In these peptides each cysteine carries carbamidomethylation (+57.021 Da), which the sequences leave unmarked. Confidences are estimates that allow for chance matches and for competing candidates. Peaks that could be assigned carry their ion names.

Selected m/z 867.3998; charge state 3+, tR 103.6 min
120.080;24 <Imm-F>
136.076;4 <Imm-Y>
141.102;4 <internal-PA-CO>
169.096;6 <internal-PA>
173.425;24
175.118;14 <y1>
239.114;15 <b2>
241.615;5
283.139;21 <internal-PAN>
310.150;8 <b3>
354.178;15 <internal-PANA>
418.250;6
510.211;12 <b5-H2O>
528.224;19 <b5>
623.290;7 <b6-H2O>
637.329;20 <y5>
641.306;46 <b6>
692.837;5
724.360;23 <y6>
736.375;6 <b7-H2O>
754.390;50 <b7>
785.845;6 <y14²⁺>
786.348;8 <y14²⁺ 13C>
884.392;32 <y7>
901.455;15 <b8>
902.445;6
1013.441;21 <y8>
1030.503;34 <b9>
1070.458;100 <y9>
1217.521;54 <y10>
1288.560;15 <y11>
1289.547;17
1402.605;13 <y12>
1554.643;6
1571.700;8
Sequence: THASMIIFEPANAFGECSGYIER
Est. probability: 99%
Competing matches: none
Mods: only the fixed ones
Formula: C114H170N30O36S2
Theoretical neutral mass: 2599.1835 Da
Matched intensity: 88%
Neutral mass: 2599.178 Da

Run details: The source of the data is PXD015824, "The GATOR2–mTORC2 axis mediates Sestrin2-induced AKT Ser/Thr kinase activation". Origin (species): Homo sapiens. Conditions of this sample: strain: HepG2; material: cell lysate; extract: anti-Flag pull-down; time: 24 h after adenovirus. The proteins underwent trypsin digestion. The peptide ions were fragmented by HCD; the mass spectrometer was Orbitrap Fusion.